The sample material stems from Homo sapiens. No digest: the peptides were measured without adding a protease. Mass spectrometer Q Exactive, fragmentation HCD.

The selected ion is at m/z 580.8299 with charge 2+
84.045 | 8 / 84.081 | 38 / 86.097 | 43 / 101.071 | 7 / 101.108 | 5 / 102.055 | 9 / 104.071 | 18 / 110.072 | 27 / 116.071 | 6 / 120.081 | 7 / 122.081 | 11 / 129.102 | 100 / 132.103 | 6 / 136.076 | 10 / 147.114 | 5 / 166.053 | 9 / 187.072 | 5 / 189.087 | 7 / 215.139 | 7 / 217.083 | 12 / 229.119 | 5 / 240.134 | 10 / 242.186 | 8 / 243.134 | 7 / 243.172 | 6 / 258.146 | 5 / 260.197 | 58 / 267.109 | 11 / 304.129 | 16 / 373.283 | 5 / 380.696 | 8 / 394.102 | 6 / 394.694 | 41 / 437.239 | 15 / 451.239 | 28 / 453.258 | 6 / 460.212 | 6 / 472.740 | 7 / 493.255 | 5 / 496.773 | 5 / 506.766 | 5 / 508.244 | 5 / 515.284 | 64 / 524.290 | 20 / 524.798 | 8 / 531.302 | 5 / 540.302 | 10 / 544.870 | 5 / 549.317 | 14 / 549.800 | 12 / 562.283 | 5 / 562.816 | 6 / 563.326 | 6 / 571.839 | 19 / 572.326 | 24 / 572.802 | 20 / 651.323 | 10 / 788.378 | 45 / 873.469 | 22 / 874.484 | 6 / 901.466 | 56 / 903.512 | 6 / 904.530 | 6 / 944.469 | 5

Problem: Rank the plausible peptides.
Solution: HERVEHIKL
Confidence: confident, 99%

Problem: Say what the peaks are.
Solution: 132.103 y1 +L; 260.197 y2 +K; 373.283 y3 +I; 267.109 b2 +HE; 651.323 b5 +RVE; 788.378 b6 +H; 394.694 b6(2+); 901.466 b7 +I; 451.239 b7(2+); 515.284 b8(2+) +K; 242.186 y2-18; 243.172 y2-17; 506.766 b8-17(2+); 873.469 a7; 572.326 parent-17(2+); 229.119 internal VE; 84.045 imm. E-18; 84.081 imm. K-17; 86.097 imm. L/I; 101.108 imm. K; 102.055 imm. E; 110.072 imm. H

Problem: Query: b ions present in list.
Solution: b2, b5, b6, b7 and b8.